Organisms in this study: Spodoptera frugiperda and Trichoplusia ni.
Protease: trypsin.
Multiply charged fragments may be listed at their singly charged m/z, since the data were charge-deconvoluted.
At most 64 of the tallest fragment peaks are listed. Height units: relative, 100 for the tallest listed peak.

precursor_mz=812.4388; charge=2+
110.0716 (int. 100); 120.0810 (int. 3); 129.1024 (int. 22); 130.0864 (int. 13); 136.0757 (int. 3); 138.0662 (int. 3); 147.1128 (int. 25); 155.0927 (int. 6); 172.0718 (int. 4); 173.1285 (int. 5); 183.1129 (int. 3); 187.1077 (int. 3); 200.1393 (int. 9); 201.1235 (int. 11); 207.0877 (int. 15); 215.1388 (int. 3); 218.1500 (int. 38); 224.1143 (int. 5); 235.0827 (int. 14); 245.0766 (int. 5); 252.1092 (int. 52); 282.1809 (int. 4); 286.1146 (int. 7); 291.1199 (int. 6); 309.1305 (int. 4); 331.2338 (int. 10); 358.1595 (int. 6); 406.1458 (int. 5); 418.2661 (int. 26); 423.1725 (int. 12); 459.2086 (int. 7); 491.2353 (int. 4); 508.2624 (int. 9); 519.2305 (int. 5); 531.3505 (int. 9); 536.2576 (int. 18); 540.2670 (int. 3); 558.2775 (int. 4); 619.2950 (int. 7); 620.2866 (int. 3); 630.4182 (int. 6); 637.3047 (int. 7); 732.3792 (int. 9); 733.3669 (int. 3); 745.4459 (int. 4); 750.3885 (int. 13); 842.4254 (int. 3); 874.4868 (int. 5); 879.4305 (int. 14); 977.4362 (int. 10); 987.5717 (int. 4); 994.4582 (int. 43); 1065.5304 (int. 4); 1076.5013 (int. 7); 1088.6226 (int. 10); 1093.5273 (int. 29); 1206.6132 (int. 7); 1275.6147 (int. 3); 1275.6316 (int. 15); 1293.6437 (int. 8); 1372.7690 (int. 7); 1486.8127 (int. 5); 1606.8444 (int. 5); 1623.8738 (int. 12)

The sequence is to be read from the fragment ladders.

Charge 2+ and m/z 812.4388 put the neutral mass of the precursor at 1622.863 Da.

y ladder, read from the C-terminal end, beginning with water plus a proton (19.018):
y1 147.1128: +128.0950 = K
y2 218.1500: +71.0372 = A
y3 331.2338: +113.0838 = L/I
y4 418.2661: +87.0323 = S
y5 531.3505: +113.0844 = L/I
y6 630.4182: +99.0677 = V
y7 745.4459: +115.0277 = D
y8 874.4868: +129.0409 = E
y9 987.5717: +113.0849 = L/I
y10 1088.6226: +101.0509 = T
y? 1372.7690: +284.1464 = possibly F + H, or Q + R
y? 1486.8127: +114.0437 = N
Taking the last y ion from MH+ leaves 137.06 = H

Here is the b series, read from the N-terminus and starting from a proton (1.007):
b2 252.1092: +251.1019 = possibly H + N
b3 309.1305: +57.0213 = G
b4 423.1725: +114.0420 = N
b5 536.2576: +113.0851 = L/I
b6 637.3047: +101.0471 = T
b7 750.3885: +113.0838 = L/I
b8 879.4305: +129.0420 = E
b9 994.4582: +115.0277 = D
b10 1093.5273: +99.0691 = V
b11 1206.6132: +113.0859 = L/I
b12 1293.6437: +87.0305 = S
MH+ - H2O - last b ion: 312.22 = perhaps R + R

Match: HNGNITLEDVISIAK, calculated mass 1622.863 Da. Telling L from I takes more than these masses.

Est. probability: 99%
Fragment matches: 147.11 [y1], 218.15 [y2], 331.23 [y3], 418.27 [y4], 531.35 [y5], 630.42 [y6], 745.45 [y7], 874.49 [y8], 987.57 [y9], 1088.62 [y10], 1372.77 [y13], 1486.81 [y14], 252.11 [b2], 309.13 [b3], 423.17 [b4], 536.26 [b5], 637.30 [b6], 750.39 [b7], 879.43 [b8], 994.46 [b9], 1093.53 [b10], 1206.61 [b11], 1293.64 [b12], 129.10 [y1-H2O], 130.09 [y1-NH3], 200.14 [y2-H2O], 201.12 [y2-NH3], 235.08 [b2-NH3], 291.12 [b3-H2O], 406.15 [b4-NH3], 519.23 [b5-NH3], 619.30 [b6-H2O], 732.38 [b7-H2O], 733.37 [b7-NH3], 977.44 [b9-NH3], 1076.50 [b10-NH3], 1275.63 [b12-H2O], 224.11 [a2], 508.26 [a5], 1065.53 [a10], 1623.87 [precursor], 172.07 [int. NG], 215.14 [int. IT], 245.08 [int. ED], 286.11 [int. NGN], 358.16 [int. LED], 459.21 [int. TLED], 110.07 [Imm-H]